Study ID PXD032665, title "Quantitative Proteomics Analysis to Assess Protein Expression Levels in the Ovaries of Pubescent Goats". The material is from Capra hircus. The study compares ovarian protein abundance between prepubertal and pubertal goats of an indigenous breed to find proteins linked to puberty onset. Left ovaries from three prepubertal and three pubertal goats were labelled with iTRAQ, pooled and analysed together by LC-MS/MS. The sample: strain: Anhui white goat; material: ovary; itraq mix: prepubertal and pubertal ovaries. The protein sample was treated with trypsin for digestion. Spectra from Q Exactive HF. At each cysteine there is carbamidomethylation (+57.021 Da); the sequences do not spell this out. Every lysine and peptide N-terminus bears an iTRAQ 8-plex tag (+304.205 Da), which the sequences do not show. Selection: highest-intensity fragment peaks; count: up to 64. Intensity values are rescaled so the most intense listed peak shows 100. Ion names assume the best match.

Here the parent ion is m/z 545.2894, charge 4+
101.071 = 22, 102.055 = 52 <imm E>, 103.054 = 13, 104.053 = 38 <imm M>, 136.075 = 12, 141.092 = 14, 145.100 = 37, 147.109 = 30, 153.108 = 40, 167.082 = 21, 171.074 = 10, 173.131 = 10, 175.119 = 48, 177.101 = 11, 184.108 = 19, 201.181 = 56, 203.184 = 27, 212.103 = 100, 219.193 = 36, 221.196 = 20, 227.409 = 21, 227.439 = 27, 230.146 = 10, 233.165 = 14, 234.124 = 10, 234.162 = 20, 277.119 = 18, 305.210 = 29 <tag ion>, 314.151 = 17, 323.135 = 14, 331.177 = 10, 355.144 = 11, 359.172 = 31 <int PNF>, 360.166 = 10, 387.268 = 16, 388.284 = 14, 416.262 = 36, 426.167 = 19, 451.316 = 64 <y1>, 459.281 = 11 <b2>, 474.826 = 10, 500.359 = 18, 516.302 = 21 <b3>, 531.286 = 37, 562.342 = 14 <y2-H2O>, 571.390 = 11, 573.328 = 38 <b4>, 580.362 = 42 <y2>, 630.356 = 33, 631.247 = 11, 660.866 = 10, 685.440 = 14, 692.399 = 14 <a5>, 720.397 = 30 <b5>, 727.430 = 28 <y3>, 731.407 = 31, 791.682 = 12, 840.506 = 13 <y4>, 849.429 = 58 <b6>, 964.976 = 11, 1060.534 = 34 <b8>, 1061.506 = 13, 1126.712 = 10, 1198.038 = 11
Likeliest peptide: PGGGFEPNFMLFEK 99%
Modified residues: only the fixed ones | Calculated monoisotopic mass: 2177.1441 Da | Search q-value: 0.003 | Residues whose order the peaks leave open: P1-G2, P7-N8, F9-M10